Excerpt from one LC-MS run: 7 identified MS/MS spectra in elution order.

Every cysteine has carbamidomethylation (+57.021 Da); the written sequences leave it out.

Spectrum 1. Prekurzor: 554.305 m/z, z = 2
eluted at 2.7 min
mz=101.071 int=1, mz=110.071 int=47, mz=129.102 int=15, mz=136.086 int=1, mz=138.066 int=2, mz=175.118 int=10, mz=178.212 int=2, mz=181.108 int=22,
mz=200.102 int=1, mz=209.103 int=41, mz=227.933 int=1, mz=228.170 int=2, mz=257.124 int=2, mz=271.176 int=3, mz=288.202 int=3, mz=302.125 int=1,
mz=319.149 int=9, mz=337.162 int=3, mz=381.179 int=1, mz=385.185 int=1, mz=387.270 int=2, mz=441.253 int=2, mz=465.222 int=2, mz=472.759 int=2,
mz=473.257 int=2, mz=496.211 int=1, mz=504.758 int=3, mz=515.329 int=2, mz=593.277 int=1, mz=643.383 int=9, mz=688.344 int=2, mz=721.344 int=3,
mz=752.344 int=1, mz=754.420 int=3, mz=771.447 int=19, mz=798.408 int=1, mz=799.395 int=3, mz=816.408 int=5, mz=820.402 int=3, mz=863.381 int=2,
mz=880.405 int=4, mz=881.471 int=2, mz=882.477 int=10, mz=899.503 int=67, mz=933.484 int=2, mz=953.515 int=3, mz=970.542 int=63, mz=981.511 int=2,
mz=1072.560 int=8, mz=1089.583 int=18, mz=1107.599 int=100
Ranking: {"HAQQQQVIR": 0.99}
Mods: none
Elemental formula: C46H78N18O14
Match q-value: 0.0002
Assignments:
175.12 → y1
288.20 → y2
387.27 → y3
515.33 → y4
643.38 → y5
771.45 → y6
899.50 → y7
970.54 → y8
209.10 → b2
337.16 → b3
465.22 → b4
593.28 → b5
820.40 → b7
933.48 → b8
271.18 → y2-NH3
754.42 → y6-NH3
882.48 → y7-NH3
953.52 → y8-NH3
319.15 → b3-H2O
181.11 → a2
1107.60 → precursor
200.10 → int. AQ
257.12 → int. QQ
385.19 → int. QQQ
101.07 → imm Q
110.07 → imm H

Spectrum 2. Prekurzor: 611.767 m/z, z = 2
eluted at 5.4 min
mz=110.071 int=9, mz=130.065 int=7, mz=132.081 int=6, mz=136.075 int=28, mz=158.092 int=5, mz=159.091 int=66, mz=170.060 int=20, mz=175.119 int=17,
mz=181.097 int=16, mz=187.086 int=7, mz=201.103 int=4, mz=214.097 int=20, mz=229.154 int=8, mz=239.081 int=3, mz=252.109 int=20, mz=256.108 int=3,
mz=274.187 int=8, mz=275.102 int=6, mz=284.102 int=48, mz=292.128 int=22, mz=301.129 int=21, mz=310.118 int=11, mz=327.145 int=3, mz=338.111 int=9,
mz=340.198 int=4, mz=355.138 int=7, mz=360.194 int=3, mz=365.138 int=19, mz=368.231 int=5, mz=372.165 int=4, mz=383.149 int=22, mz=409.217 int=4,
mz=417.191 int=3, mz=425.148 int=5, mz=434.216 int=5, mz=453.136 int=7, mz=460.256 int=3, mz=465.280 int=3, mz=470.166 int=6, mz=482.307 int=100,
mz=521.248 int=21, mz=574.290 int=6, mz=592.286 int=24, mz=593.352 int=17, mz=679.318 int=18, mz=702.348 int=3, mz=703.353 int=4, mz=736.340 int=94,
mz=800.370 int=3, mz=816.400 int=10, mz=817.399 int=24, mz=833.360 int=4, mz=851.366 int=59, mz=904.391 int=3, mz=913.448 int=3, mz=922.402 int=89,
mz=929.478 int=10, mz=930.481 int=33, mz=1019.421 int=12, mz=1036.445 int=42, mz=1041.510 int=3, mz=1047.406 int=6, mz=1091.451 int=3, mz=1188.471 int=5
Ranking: {"WNADGSASCVR": 0.99}
Mods: only the fixed ones
Elemental formula: C49H75N17O18S
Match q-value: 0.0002
Assignments:
175.12 → y1
274.19 → y2
434.22 → y3
521.25 → y4
592.29 → y5
679.32 → y6
736.34 → y7
851.37 → y8
922.40 → y9
1036.45 → y10
301.13 → b2
372.17 → b3
158.09 → y1-NH3
417.19 → y3-NH3
833.36 → y8-H2O
904.39 → y9-H2O
1019.42 → y10-NH3
284.10 → b2-NH3
355.14 → b3-NH3
470.17 → b4-NH3
159.09 → imm W

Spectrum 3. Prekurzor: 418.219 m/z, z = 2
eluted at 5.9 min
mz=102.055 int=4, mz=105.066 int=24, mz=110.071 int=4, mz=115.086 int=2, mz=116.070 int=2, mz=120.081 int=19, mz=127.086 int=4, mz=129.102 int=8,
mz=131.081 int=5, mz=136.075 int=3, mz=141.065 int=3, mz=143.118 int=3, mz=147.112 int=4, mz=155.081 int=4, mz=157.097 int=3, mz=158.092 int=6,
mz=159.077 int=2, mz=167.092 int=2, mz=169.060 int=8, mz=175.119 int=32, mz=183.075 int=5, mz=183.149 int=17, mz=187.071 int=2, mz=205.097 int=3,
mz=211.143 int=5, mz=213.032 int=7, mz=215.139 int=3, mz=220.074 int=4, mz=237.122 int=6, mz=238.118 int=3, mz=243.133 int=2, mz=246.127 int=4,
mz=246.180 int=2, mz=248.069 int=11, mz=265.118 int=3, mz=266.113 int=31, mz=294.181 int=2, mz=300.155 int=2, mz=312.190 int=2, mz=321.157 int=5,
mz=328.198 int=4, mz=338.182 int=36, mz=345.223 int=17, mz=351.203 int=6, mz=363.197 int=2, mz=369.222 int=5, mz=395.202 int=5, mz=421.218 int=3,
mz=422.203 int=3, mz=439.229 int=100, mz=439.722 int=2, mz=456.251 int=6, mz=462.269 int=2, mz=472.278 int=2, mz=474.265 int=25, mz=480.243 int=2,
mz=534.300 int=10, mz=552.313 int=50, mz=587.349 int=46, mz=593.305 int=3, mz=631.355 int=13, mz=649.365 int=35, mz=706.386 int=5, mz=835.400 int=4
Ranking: {"EGPLTYR": 0.99}
Mods: none
Elemental formula: C37H58N10O12
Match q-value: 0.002
Assignments:
175.12 → y1
338.18 → y2
439.23 → y3
552.31 → y4
649.37 → y5
706.39 → y6
187.07 → b2
158.09 → y1-NH3
321.16 → y2-NH3
421.22 → y3-H2O
422.20 → y3-NH3
534.30 → y4-H2O
631.36 → y5-H2O
169.06 → b2-H2O
266.11 → b3-H2O
480.24 → b5-H2O
102.06 → a1
159.08 → a2
127.09 → int. GP-CO
155.08 → int. GP
183.15 → int. PL-CO
211.14 → int. PL
215.14 → int. LT
237.12 → int. TY-CO
265.12 → int. TY
294.18 → int. PLT-H2O
312.19 → int. PLT
136.08 → imm Y

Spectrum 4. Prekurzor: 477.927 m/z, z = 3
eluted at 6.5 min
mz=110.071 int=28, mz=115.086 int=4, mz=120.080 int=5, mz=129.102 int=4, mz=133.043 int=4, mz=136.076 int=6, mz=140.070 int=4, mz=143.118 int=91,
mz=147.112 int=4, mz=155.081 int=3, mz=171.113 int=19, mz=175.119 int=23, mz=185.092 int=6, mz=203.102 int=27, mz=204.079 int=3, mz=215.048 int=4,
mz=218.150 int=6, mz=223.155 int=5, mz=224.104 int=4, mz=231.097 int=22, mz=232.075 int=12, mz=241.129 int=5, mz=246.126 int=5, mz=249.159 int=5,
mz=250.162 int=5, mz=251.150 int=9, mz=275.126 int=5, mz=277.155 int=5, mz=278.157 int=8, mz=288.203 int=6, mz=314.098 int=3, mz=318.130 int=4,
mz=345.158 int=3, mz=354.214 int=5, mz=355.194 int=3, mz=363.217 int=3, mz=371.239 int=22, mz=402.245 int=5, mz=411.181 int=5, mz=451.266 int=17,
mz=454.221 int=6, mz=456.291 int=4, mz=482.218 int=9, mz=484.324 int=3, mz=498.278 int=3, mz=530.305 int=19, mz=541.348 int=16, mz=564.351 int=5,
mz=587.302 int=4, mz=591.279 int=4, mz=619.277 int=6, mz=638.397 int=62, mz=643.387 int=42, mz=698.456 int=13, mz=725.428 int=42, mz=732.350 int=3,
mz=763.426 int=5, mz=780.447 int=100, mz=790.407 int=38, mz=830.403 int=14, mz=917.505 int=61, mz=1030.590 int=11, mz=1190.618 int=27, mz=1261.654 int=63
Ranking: {"GLACLHHLQNLR": 0.99}
Mods: only the fixed ones
Elemental formula: C61H102N22O16S
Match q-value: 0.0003
Assignments:
175.12 → y1
288.20 → y2
402.25 → y3
530.31 → y4
643.39 → y5
780.45 → y6
917.51 → y7
1030.59 → y8
1190.62 → y9
1261.65 → y10
171.11 → b2
763.43 → y6-NH3
587.30 → y9-NH3²⁺
143.12 → a2
204.08 → int. AC-CO
223.16 → int. LH-CO
232.08 → int. AC
251.15 → int. LH
275.13 → int. HH
345.16 → int. LAC
411.18 → int. CLH
482.22 → int. ACLH
110.07 → imm H
133.04 → imm C(cam)

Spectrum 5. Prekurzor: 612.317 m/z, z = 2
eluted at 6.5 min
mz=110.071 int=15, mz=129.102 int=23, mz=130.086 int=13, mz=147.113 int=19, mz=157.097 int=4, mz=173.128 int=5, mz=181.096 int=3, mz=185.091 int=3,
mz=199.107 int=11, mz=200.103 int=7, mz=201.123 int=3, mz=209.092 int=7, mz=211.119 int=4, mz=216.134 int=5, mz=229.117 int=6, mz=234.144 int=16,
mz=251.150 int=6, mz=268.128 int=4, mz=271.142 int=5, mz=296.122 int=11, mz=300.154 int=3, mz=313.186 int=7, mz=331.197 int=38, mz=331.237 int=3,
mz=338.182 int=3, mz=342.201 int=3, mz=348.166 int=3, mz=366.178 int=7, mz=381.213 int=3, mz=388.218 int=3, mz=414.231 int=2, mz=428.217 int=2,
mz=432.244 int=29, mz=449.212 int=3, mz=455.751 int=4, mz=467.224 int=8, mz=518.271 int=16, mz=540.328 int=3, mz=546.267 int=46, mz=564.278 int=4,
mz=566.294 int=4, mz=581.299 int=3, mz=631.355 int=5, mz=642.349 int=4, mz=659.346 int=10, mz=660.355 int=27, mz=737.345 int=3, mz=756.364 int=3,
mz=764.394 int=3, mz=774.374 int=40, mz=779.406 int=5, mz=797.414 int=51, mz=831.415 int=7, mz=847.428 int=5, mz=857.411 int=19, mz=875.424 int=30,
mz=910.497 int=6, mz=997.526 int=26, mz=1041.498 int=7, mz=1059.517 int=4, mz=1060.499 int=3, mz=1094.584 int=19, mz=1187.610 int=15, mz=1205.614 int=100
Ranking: {"EPSLHLDTPSK": 0.99}
Mods: none
Elemental formula: C53H86N14O19
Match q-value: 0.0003
Assignments:
147.11 → y1
234.14 → y2
331.20 → y3
432.24 → y4
660.36 → y6
797.41 → y7
910.50 → y8
455.75 → y8²⁺
997.53 → y9
1094.58 → y10
564.28 → b5
129.10 → y1-H2O
130.09 → y1-NH3
216.13 → y2-H2O
313.19 → y3-H2O
414.23 → y4-H2O
642.35 → y6-H2O
779.41 → y7-H2O
209.09 → b2-H2O
296.12 → b3-H2O
546.27 → b5-H2O
659.35 → b6-H2O
774.37 → b7-H2O
875.42 → b8-H2O
1059.52 → b10-H2O
199.11 → a2
157.10 → int. PS-CO
173.13 → int. SL-CO
185.09 → int. PS
201.12 → int. SL
229.12 → int. LD
251.15 → int. LH
338.18 → int. SLH
366.18 → int. HLD
467.22 → int. HLDT
110.07 → imm H

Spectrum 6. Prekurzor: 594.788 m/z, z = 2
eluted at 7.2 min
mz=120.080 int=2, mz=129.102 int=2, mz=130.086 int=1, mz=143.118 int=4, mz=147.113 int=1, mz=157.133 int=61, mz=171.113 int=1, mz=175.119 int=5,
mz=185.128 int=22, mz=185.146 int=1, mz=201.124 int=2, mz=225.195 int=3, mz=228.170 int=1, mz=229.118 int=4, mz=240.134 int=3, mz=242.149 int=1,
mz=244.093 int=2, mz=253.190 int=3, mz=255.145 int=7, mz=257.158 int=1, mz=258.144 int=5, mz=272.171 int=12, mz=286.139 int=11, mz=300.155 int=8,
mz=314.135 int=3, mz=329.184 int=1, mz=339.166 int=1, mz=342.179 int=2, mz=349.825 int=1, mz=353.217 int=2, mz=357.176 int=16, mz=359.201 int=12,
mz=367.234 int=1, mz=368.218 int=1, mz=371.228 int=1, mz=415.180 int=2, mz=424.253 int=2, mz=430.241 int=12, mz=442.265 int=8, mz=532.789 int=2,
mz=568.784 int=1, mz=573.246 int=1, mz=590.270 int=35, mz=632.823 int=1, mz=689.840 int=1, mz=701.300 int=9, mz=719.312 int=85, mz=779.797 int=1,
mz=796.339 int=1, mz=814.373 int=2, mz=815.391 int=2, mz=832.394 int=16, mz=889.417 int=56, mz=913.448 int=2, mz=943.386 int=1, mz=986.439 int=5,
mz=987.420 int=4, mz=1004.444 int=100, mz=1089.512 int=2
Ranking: {"ALDGIECASPR": 0.99}
Mods: only the fixed ones
Elemental formula: C48H81N15O18S
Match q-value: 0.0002
Assignments:
175.12 → y1
272.17 → y2
359.20 → y3
430.24 → y4
590.27 → y5
719.31 → y6
832.39 → y7
889.42 → y8
1004.44 → y9
185.13 → b2
300.16 → b3
357.18 → b4
255.15 → y2-NH3
342.18 → y3-NH3
573.25 → y5-NH3
701.30 → y6-H2O
986.44 → y9-H2O
987.42 → y9-NH3
339.17 → b4-H2O
157.13 → a2
329.18 → a4
143.12 → int. GI-CO
171.11 → int. GI
201.12 → int. LD-CO
229.12 → int. LD
286.14 → int. LDG
415.18 → int. DGIE

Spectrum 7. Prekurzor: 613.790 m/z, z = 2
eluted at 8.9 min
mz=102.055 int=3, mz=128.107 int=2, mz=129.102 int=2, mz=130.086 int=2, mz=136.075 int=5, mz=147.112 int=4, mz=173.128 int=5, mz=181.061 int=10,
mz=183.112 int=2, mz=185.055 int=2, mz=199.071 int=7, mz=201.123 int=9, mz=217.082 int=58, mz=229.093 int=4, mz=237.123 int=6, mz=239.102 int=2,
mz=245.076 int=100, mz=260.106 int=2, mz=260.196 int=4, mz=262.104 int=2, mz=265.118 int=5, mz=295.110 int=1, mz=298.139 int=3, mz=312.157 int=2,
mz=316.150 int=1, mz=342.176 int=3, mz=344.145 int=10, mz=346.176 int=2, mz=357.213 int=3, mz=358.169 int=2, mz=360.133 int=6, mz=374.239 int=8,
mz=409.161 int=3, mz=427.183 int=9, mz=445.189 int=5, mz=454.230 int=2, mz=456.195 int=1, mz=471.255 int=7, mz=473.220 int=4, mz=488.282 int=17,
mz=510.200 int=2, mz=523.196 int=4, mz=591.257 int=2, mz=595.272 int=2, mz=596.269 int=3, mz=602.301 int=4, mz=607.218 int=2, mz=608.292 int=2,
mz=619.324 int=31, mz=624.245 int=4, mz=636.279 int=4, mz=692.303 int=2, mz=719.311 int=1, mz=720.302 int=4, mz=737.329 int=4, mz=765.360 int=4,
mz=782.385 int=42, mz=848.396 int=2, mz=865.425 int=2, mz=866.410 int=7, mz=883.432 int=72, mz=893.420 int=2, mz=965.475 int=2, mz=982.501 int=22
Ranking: {"DEVTYMNNLK": 0.99}
Mods: none
Elemental formula: C52H83N13O19S
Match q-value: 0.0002
Assignments:
147.11 → y1
260.20 → y2
374.24 → y3
488.28 → y4
619.32 → y5
782.39 → y6
883.43 → y7
982.50 → y8
245.08 → b2
344.15 → b3
445.19 → b4
129.10 → y1-H2O
130.09 → y1-NH3
357.21 → y3-NH3
471.26 → y4-NH3
602.30 → y5-NH3
765.36 → y6-NH3
865.43 → y7-H2O
866.41 → y7-NH3
965.48 → y8-NH3
427.18 → b4-H2O
217.08 → a2
316.15 → a3
173.13 → int. VT-CO
183.11 → int. VT-H2O
201.12 → int. VT
229.09 → int. NN
237.12 → int. TY-CO
265.12 → int. TY
295.11 → int. YM
342.18 → int. NNL
360.13 → int. MNN
473.22 → int. MNNL
510.20 → int. TYMN
523.20 → int. YMNN
102.06 → imm E
136.08 → imm Y

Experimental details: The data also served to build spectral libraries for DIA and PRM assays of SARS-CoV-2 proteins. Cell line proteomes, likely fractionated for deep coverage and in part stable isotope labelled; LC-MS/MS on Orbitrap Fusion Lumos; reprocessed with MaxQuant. Digestion of the proteins employed trypsin. The experiment used Orbitrap Fusion Lumos as its mass spectrometer.